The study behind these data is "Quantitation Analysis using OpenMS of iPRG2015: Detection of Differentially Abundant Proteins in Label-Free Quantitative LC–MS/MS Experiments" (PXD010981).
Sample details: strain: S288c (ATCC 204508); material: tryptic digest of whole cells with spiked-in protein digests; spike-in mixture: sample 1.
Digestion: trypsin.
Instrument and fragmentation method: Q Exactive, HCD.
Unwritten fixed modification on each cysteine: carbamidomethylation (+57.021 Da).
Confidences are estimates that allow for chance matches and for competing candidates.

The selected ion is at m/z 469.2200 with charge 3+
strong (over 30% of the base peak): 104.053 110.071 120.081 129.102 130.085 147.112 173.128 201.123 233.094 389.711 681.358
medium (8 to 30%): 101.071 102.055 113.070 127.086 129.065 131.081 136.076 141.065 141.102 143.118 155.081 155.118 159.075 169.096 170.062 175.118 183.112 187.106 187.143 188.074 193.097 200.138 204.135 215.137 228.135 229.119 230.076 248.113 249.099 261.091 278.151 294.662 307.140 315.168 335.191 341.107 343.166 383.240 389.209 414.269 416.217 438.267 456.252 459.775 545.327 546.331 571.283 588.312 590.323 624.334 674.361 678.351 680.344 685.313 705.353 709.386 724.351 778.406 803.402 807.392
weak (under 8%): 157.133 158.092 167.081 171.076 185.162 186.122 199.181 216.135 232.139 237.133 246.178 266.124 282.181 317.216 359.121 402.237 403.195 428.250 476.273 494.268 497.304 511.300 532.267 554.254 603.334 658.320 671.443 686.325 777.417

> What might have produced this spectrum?
MEGGDLEYQHVK (very strong, 99%)

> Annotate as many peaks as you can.
y1-H2O: 129.102
y1: 147.112
M immonium: 104.053
a2: 233.094
y1-NH3: 130.085
H immonium: 110.071
Y immonium: 136.076
y5: 674.361
E immonium: 102.055
y6: 803.402
y3: 383.240
b2: 261.091
internal GGD: 230.076
Q immonium: 101.071
y2: 246.178
y4: 511.300
internal EGGD: 359.121
y4-NH3: 494.268

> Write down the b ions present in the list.
b2.

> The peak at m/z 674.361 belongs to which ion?
Identity of m/z 674.361: y5 - the last 5 residues (YQHVK), charge 1+.

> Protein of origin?
Uncharacterized protein YCR043C (YCR043C, P25361), residues 115 to 126.